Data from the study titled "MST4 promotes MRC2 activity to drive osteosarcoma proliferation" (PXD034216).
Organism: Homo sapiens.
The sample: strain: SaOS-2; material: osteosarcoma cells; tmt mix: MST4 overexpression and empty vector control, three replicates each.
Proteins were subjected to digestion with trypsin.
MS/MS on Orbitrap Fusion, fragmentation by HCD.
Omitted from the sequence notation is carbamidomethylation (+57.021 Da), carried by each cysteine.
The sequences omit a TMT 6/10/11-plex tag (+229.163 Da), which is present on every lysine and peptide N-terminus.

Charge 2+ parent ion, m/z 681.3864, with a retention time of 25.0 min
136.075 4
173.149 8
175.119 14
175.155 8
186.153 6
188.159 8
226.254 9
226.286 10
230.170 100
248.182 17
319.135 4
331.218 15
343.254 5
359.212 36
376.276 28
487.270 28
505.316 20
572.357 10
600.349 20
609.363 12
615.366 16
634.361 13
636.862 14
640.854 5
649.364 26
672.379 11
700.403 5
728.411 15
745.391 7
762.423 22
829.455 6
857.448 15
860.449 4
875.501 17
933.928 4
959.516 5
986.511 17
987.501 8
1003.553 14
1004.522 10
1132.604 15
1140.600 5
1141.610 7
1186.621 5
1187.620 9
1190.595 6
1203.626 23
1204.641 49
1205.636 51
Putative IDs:
1) EQLQEEK | leaning
2) EQIQEEK | doubtful
Mass alone cannot separate the I and L versions.
Measured neutral mass: 1360.758 Da
Assigned peaks for the first candidate:
intact tag 230.170
a1 331.218
b1 359.212
y1 376.276
b2 487.270
y2 505.316
a3 572.357
b3 600.349
y3 634.361
p-H2O++ 672.379
b4 728.411
y4-NH3 745.391
y4 762.423
a5 829.455
b5 857.448
y5 875.501
b6 986.511
y6 1003.553